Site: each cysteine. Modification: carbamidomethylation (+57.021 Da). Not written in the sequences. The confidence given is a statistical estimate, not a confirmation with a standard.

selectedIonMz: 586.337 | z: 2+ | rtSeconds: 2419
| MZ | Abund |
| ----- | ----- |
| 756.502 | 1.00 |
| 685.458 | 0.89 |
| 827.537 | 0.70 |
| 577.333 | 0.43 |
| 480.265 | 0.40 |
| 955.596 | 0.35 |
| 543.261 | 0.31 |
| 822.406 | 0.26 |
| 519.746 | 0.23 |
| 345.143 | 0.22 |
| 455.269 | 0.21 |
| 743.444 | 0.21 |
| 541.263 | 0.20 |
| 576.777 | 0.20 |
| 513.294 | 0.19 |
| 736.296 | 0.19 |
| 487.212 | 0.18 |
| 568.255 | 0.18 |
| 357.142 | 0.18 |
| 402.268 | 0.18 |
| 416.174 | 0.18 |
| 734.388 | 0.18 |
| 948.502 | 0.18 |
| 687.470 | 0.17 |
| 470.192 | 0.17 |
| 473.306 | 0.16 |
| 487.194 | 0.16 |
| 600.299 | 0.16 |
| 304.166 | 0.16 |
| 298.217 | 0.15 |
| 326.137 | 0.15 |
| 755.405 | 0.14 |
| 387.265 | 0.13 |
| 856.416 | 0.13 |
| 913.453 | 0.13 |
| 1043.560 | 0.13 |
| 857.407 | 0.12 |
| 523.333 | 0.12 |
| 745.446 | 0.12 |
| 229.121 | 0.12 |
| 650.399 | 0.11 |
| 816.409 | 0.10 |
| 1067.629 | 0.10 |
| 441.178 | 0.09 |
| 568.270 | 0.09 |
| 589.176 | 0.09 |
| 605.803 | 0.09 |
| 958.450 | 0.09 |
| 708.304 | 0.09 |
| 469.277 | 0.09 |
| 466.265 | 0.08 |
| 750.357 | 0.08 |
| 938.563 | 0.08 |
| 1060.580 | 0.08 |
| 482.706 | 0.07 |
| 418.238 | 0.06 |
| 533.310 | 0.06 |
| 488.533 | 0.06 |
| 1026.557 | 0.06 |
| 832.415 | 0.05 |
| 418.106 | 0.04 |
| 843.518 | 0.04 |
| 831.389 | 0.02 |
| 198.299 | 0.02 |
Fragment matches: y4 at 402.268, y5 at 473.306, y7 at 685.458, y8 at 756.502, y9 at 827.537, y10 at 955.596, b3 at 345.143, b4 at 416.174, b5 at 487.212, y10-NH3 at 938.563, y11-NH3 at 1067.629, b5-NH3 at 470.192, b6-H2O at 568.270, precursor-H2O^2 at 577.333
What it could be:
1) SEQAAVLAAAIK, 99%
Mods: none
Molecular formula: C51H90N14O17
Share of listed intensity explained: 41%
Cleavages seen: 6 of 11
Source protein: Uncharacterized protein (CHLRE_13g581600v5, A8HTX7)
Position in protein: 274-285
Taxon: Chlamydomonas reinhardtii
Measured neutral mass: 1170.659 Da
Residues the ladder does not order: S1-E2, V6-L7, A9-K12

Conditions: Sample organism: Chlamydomonas reinhardtii. Sample conditions: material: purified mitochondria; extract: immunoprecipitation eluate. Proteins were proteolysed with trypsin. Mass spectrometer: Q Exactive.